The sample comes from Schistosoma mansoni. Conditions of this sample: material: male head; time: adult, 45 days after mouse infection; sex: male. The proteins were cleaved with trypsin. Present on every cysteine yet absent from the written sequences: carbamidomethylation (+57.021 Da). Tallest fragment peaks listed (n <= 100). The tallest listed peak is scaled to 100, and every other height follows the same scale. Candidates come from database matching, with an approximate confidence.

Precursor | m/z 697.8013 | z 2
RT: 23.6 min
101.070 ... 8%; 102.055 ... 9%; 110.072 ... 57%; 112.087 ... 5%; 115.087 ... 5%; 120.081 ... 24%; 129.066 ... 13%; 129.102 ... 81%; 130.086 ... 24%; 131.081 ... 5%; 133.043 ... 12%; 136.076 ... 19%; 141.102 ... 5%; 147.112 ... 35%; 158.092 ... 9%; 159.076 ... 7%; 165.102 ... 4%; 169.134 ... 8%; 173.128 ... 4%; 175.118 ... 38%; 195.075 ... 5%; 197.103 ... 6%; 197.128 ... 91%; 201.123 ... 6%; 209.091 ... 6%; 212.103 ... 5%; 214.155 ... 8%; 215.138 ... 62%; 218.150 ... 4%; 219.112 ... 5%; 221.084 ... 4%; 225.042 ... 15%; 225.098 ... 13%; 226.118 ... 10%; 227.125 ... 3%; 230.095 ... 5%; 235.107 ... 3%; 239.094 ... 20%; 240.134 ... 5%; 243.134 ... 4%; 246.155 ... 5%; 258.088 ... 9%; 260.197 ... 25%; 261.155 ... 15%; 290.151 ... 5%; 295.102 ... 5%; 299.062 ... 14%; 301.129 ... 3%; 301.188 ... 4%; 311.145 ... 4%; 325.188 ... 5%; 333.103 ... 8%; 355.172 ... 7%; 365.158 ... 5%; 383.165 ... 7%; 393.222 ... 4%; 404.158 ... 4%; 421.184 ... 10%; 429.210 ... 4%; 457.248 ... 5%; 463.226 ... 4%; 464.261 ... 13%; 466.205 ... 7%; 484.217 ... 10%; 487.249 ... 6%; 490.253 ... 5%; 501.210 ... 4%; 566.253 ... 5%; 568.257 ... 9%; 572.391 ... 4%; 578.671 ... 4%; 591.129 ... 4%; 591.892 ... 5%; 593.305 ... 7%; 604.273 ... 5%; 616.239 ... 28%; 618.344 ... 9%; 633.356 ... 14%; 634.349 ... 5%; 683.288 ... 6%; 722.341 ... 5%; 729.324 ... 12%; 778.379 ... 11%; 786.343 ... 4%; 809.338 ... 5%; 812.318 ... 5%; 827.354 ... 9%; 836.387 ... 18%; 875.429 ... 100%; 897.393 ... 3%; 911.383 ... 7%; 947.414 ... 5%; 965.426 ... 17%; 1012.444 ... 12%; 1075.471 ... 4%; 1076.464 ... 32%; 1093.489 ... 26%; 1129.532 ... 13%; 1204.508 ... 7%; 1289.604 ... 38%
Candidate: SASHTVEDFCNK
Confidence: confident, 99%
Modified residues: only the fixed ones
Chemical formula: C57H87N17O22S
Theoretical neutral mass: 1393.5932 Da
Explained intensity: 31%
Cleavages seen: 9 of 11
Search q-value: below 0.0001
Protein: Developmentally-regulated GTP-binding protein 1 (A0A3Q0KT52)
Residues: 327-338
Protein's organism: Schistosoma mansoni
Measured neutral mass: 1393.588 Da
Fragment annotation:
* 102.055 = E immonium
* 110.072 = H immonium
* 120.081 = F immonium
* 129.102 = y1-H2O+
* 130.086 = y1-NH3+
* 131.081 = a2+
* 133.043 = C(cam) immonium
* 147.112 = y1+
* 159.076 = b2+
* 261.155 = y2+
* 355.172 = a4+
* 365.158 = b4-H2O+
* 383.165 = b4+
* 404.158 = y3-NH3+
* 421.184 = y3+
* 466.205 = b5-H2O+
* 484.217 = b5+
* 566.253 = y9-H2O++
* 568.257 = y4+
* 616.239 = b11-NH3++
* 683.288 = y5+
* 809.338 = b8-H2O+
* 812.318 = y6+
* 827.354 = b8+
* 911.383 = y7+
* 1012.444 = y8+